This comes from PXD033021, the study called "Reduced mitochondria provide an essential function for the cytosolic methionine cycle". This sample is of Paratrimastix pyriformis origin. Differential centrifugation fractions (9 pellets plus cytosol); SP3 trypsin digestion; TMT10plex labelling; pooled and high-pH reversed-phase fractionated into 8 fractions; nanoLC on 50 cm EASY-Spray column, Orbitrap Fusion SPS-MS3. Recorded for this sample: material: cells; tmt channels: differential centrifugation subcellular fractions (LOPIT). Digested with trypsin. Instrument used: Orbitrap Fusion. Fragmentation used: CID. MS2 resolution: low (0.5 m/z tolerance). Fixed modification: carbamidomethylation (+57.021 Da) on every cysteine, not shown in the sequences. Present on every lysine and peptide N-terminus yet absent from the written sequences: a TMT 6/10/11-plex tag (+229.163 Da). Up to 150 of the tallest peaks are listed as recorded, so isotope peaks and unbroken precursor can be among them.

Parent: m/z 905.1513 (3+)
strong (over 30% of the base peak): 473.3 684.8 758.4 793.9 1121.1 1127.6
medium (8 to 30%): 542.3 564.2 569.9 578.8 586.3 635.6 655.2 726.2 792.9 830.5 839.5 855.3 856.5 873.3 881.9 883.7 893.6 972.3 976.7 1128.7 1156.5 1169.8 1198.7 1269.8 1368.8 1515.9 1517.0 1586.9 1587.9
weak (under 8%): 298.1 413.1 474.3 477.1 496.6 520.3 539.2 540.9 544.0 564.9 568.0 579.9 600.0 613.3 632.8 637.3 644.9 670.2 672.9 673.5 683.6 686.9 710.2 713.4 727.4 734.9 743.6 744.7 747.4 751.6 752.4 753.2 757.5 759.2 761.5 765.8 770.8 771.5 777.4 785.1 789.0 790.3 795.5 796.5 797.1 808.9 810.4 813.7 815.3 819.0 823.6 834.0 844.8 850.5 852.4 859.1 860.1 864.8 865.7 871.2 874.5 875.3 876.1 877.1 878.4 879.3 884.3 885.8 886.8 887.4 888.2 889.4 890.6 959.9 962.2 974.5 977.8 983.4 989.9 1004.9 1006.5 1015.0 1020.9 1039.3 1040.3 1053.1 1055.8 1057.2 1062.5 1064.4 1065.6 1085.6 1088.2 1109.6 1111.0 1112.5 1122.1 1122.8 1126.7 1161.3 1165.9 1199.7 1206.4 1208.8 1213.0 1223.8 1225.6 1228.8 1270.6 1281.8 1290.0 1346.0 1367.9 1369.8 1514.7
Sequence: GEYLYDSVIVFAPEADELPK (secure, 99%)
Elemental formula: C121[13C]8H195N23[15N]2O38
Theoretical neutral mass: 2712.4304 Da
Bonds covered: 10 of 19
Protein match: Dolichyl-diphosphooligosaccharide--protein glycosyltransferase 48 kDa subunit (PAPYR_4005, A0ABQ8UM99)
Organism: Paratrimastix pyriformis
Termini: one end was not made by the enzyme
Interpreted peaks:
- y2, 473.3
- y3, 586.3
- y5, 830.5
- y8, 1127.6
- y8(2+), 564.2
- y9, 1198.7
- b5, 855.3
- b8, 1156.5
- b8(2+), 578.8
- b9, 1269.8
- b9(2+), 635.6
- b10, 1368.8
- b10(2+), 684.8
- b11, 1515.9
- b11(2+), 758.4
- b12, 1586.9
- b12(2+), 793.9
- b18(2+), 1121.1
- b19(2+), 1169.8
- y2 isotope, 474.3
- y8 isotope, 1128.7
- y9 isotope, 1199.7
- b9 isotope, 1270.6
- b10 isotope, 1369.8
- b11 isotope, 1517.0
- b12 isotope, 1587.9